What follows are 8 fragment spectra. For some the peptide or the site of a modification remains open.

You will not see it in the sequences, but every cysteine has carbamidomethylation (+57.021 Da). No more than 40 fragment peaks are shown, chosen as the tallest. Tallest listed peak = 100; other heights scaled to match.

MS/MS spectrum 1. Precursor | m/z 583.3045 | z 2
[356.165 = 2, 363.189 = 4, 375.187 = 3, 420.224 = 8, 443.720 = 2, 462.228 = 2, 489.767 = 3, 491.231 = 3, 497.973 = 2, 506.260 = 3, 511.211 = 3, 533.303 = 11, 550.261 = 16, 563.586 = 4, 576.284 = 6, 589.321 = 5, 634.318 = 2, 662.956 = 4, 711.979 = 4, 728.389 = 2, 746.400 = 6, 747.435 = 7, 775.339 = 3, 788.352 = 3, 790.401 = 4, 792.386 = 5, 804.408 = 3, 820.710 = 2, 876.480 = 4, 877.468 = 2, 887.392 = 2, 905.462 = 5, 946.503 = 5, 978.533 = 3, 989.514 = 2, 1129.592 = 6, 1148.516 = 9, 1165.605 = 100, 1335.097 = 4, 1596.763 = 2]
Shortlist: {"TSTEK[hydroxyisobutyryl]IGTSR": "40%"}
Identified fragments:
y4	420.224
y5	533.303
y6	747.435
y7	876.480
b6	746.400
b6-H2O	728.389
precursor	1165.605

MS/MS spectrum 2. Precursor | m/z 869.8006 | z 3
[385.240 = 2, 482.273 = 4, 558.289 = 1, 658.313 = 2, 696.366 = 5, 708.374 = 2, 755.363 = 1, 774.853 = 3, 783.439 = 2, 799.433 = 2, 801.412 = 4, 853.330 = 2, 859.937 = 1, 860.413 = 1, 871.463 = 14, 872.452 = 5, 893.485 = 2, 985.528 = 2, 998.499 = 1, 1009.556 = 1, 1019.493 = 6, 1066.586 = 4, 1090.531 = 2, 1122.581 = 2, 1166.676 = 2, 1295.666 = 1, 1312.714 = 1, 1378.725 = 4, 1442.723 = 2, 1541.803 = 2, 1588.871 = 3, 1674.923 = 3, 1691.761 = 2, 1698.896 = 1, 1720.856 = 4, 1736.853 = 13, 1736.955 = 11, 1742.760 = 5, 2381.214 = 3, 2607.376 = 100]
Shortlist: {"IIFEEHTQSPIFVGK[hydroxyisobutyryl]VVDPTHK": "20%", "IIFEEHTQSPLFVGK[hydroxyisobutyryl]VVDPTHK": "20%"}
The I/L forms fit the peaks equally well.
Identified fragments (best match):
y4	482.273
y6	696.366
y8	1009.556
y9	1066.586
y11	1312.714
y20	2381.214
b8	998.499
b11	1295.666
b12	1442.723
b13	1541.803
precursor	2607.376

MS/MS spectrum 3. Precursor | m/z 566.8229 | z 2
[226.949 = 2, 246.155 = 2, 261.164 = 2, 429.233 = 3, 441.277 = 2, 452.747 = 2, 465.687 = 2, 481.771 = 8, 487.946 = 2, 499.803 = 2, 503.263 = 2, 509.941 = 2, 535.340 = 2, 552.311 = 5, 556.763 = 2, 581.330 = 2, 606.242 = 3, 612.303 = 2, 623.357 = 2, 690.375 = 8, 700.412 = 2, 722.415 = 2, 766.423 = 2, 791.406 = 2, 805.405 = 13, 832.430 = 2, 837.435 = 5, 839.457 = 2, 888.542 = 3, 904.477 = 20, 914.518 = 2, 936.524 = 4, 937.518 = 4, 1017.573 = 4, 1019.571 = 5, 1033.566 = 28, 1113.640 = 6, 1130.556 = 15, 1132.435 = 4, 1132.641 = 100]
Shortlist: {"VPVDVAYK[hydroxyisobutyryl]R": "90%"}
Error: +2.2 ppm; Residues the ladder does not order: Y7-R9
Identified fragments:
y3	552.311
y4	623.357
y5	722.415
y6	837.435
y7	936.524
y8	1033.566
b6	581.330
precursor	1132.641

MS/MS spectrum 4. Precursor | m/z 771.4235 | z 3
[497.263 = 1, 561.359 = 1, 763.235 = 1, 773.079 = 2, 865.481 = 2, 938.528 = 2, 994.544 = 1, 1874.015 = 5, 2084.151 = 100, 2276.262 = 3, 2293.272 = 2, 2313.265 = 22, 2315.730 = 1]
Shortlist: {"EVPIGSWQLHYVTLQVTK[hydroxyisobutyryl]K": "30%", "EVPIGSWQLHYVTLQVTKK[hydroxyisobutyryl]": "5%"}
The peaks do not settle the modification site.
Identified fragments (best match):
y4	561.359
y13++	865.481
y15	1874.015
y17	2084.151

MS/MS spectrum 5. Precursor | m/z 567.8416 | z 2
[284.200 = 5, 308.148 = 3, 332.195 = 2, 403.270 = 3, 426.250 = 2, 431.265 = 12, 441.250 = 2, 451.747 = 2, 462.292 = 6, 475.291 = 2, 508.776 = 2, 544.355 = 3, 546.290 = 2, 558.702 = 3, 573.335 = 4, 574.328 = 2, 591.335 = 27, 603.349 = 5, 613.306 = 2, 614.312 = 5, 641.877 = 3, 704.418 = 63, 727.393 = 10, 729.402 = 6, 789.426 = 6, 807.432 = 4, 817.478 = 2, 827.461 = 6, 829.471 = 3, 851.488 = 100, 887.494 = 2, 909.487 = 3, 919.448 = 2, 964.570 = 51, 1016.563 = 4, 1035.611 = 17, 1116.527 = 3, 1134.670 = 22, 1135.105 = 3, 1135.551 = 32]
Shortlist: {"VAIFIEK[hydroxyisobutyryl]TK": "70%", "VAIFIEKTK[hydroxyisobutyryl]": "15%"}
The peaks do not settle the modification site.
Identified fragments (best match):
y3	462.292
y4	591.335
y5	704.418
y6	851.488
y6++	426.250
y7	964.570
y8	1035.611
b3	284.200
b4	431.265
b5	544.355
a4	403.270
internal AIF	332.195

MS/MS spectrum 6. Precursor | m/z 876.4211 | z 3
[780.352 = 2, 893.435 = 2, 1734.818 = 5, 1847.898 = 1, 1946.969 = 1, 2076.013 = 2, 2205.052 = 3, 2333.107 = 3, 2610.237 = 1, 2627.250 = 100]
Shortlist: {"FFQEEVIPHHTEWEK[Lactyl]AGEVSR": "30%"}
Identified fragments:
y14	1734.818
y15	1847.898
y16	1946.969
y17	2076.013
y18	2205.052
y19	2333.107
b6	780.352
b7	893.435
precursor	2627.250

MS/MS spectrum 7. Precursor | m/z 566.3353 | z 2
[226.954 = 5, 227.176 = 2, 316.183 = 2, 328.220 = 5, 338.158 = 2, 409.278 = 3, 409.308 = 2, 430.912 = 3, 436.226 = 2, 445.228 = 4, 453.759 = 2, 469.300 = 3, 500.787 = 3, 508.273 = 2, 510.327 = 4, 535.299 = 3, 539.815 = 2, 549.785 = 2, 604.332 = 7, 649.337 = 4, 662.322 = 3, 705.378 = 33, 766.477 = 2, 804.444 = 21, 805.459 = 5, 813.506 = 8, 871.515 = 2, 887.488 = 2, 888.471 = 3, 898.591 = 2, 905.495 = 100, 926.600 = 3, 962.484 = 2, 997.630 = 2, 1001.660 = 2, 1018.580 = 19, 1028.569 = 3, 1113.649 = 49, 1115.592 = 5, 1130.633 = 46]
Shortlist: {"LLTVTK[hydroxyisobutyryl]ENK": "85%"}
Error: +1.2 ppm; Residues the ladder does not order: K6-E7, N8-K9
Identified fragments:
y4	604.332
y5	705.378
y6	804.444
y7	905.495
y8	1018.580
b2	227.176
b3	328.220
b7	871.515
y7-H2O	887.488
y7-NH3	888.471
y8-H2O++	500.787
b4-H2O	409.278
b5-H2O	510.327
internal TK[hydroxyisobutyryl]E	445.228

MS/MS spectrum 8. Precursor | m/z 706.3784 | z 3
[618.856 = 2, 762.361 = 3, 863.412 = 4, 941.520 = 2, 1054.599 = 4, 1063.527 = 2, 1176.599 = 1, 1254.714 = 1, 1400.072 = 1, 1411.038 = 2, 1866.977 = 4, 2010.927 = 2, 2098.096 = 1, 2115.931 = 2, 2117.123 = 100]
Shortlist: {"HIPEHK[hydroxyisobutyryl]LISLTSALDDNK": "35%"}
Identified fragments:
y7	762.361
y8	863.412
y10	1063.527
y11	1176.599
y16	1866.977
b7	941.520
b8	1054.599
b10	1254.714
b10-H2O++	618.856
precursor	2117.123

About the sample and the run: Species sampled: Mus musculus. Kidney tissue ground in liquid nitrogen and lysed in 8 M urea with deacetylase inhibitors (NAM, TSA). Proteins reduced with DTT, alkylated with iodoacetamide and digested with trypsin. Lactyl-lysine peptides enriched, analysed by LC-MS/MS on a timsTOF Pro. The peptides come from proteins digested with trypsin. The spectra were recorded on timsTOF Pro. Where isotope peaks gave a fragment's charge, it was converted to its singly charged m/z.